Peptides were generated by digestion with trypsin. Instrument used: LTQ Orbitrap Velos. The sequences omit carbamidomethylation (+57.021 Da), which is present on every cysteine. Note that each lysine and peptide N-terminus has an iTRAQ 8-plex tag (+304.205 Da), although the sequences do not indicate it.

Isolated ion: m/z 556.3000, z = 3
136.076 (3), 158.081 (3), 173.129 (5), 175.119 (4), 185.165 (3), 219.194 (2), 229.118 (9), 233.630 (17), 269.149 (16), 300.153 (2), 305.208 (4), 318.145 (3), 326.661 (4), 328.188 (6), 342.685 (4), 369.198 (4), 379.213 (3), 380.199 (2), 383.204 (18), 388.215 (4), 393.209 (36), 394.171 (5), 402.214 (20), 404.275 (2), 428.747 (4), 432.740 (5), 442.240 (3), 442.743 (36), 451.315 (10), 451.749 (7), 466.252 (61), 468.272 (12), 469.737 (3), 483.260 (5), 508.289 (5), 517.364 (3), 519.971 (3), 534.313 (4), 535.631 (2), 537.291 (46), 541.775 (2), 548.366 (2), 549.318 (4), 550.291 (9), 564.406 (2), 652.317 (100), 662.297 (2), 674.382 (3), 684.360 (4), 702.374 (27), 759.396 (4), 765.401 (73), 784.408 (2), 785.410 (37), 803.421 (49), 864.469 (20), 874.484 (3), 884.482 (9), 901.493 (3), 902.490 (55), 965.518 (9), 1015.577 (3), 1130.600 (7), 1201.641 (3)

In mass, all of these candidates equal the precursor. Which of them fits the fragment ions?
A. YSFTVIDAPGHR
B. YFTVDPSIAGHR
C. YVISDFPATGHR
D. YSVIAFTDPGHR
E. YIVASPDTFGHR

Answer: A
Matches among the b and y ions: 21 for A, 3 for B, 5 for C, 6 for D and 3 for E.

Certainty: almost certain
Peak annotations: y6 at 652.317, y7 at 765.401, y4 at 466.252, b5 at 902.490, b4 at 803.421, y5 at 537.291, b4-H2O at 785.410, b3 at 702.374, y8 at 864.469, y7^2+ at 383.204, y4^2+ at 233.630, y5^2+ at 269.149, b1 at 468.272, b5-H2O at 884.482, precursor-H2O^3+ at 550.291, y9 at 965.518, int ID at 229.118, b7 at 1130.600, int VID at 328.188, y8^2+ at 432.740, y9^2+ at 483.260, y6^2+ at 326.661, b3-H2O at 684.360, y3 at 369.198, y1 at 175.119, y6-NH3^2+ at 318.145, b8 at 1201.641, b6 at 1015.577, imm Y at 136.076, a3 at 674.382, int IDA at 300.153